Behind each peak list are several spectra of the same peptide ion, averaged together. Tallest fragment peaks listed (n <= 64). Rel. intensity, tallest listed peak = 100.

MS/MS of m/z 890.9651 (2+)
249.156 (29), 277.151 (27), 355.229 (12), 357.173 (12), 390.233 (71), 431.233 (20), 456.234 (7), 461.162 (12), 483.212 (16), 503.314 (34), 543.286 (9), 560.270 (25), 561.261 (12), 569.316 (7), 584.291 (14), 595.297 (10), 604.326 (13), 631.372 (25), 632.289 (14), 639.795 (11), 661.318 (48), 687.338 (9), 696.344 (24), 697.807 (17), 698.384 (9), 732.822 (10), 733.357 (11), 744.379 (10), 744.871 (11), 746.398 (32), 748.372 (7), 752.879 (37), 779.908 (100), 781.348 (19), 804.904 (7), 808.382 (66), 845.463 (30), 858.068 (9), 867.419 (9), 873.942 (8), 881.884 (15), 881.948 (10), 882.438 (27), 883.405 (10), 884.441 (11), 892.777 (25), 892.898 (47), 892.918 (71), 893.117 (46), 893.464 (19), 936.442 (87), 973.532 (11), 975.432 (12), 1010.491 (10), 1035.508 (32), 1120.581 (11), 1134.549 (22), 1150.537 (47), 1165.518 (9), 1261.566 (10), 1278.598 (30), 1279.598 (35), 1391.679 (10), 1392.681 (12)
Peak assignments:
a2	249.156
b2	277.151
internal ILQ	355.229
internal LQD	357.173
b3	390.233
y3	431.233
internal LQDV	456.234
b4	503.314
y4	560.270
b5	631.372
y10(2+)	639.795
y5	661.318
y11-18(2+)	687.338
y11(2+)	696.344
y12-17(2+)	744.379
y12-17(2+)+i	744.871
b6	746.398
y12(2+)	752.879
y6	808.382
b7	845.463
precursor-18(2+)	881.948
precursor-17(2+)	882.438
y7	936.442
b8	973.532
y8	1035.508
b9	1120.581
y9	1150.537
y10-17	1261.566
y10	1278.598
y10+i	1279.598
y11	1391.679
y11+i	1392.681
Peptide matches:
* YIILQDVQFTEQQR | 99%
PTMs: none
Calculated mass: 1779.9155 Da
Cleavages seen: 10 of 13
Residues the ladder does not order: Y1-I2, Q12-R14

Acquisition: Sample from Zea mays. Dissociation method: CID.